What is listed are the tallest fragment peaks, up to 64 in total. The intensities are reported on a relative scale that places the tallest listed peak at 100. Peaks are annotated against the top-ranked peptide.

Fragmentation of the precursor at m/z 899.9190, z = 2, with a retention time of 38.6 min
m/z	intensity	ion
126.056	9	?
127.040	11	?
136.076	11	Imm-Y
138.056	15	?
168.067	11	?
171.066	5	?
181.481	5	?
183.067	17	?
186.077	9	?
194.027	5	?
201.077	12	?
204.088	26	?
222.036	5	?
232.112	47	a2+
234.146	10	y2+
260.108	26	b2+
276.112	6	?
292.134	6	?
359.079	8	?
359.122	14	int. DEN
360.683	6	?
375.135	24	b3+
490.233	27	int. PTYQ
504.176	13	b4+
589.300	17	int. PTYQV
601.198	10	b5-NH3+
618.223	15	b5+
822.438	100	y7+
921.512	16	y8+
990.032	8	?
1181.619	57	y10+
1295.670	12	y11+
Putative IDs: {"C[+57.0215]VDENPYVPTYQVSK": 0.99}
Elemental formula: C79H119N19O27S
Monoisotopic mass: 1797.8244 Da
Precursor error: -0.5 ppm
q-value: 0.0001
Precursor neutral mass: 1797.823 Da

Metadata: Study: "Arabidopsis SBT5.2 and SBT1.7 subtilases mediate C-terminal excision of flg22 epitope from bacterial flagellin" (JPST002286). Conditions of this sample: organism: Arabidopsis thaliana; strain: Columbia; material: submerged culture medium; genotype: wild type; medium: B5 liquid medium with 1% sucrose; extract: Lys-C/trypsin digest. Protein cleavage by trypsin. These are HCD spectra acquired on Q Exactive.